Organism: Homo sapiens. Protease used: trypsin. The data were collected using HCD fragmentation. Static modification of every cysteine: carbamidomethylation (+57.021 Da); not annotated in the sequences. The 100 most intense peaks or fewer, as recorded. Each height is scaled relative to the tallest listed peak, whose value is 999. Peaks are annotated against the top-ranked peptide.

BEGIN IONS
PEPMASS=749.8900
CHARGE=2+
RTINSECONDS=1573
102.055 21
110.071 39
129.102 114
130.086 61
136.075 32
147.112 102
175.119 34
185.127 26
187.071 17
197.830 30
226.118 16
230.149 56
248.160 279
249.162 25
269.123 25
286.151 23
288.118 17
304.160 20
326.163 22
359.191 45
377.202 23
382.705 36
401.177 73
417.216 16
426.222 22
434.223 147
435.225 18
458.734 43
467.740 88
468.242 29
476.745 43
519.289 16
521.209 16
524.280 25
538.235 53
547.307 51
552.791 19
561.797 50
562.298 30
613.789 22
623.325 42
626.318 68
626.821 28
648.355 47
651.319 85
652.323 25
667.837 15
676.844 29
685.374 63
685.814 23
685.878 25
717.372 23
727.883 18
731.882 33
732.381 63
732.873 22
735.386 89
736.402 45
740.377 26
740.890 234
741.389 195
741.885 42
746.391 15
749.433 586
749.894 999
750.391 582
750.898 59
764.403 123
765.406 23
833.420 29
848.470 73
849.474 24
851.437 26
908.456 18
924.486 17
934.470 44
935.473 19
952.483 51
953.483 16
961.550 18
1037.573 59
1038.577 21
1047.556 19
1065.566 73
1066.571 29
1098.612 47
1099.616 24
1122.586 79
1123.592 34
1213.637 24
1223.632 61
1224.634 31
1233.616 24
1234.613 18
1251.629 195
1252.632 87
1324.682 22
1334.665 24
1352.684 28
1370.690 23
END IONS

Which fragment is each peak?
147.11  y1
248.16  y2
377.20  y3
434.22  y4
547.31  y5
648.36  y6
735.39  y7
848.47  y8
961.55  y9
1098.61  y10
1213.64  y11
685.37  y12 2+
286.15  b2
401.18  b3
538.24  b4
651.32  b5
764.40  b6
382.71  b6 2+
851.44  b7
426.22  b7 2+
952.48  b8
476.75  b8 2+
1065.57  b9
1122.59  b10
561.80  b10 2+
1251.63  b11
626.32  b11 2+
1352.68  b12
676.84  b12 2+
129.10  y1-H2O
130.09  y1-NH3
230.15  y2-H2O
359.19  y3-H2O
717.37  y7-H2O
269.12  b2-NH3
521.21  b4-NH3
746.39  b6-H2O
833.42  b7-H2O
417.22  b7-H2O 2+
934.47  b8-H2O
467.74  b8-H2O 2+
1047.56  b9-H2O
524.28  b9-H2O 2+
552.79  b10-H2O 2+
1233.62  b11-H2O
1334.67  b12-H2O
667.84  b12-H2O 2+
102.06  a1
623.33  a5
924.49  a8
1037.57  a9
1223.63  a11
1324.68  a12
740.89  parent-H2O 2+
749.89  parent 2+
187.07  int. GE
288.12  int. GET
110.07  imm H
249.16  y2 13C
435.23  y4 13C
468.24  b8-H2O 2+ 13C
562.30  b10 2+ 13C
626.82  b11 2+ 13C
652.32  b5 13C
685.88  y12 2+ 13C
741.39  parent-H2O 2+ 13C
741.89  parent-H2O 2+ 13C2
750.39  parent 2+ 13C
750.90  parent 2+ 13C2
765.41  b6 13C
849.47  y8 13C
935.47  b8-H2O 13C
953.48  b8 13C
1038.58  a9 13C
1066.57  b9 13C
1099.62  y10 13C
1123.59  b10 13C
1224.63  a11 13C
1234.61  b11-H2O 13C
1252.63  b11 13C

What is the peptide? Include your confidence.
ERDHILSTLGETK
ID confidence: fairly high

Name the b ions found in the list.
b2, b3, b4, b5, b6, b7, b8, b9, b10, b11 and b12.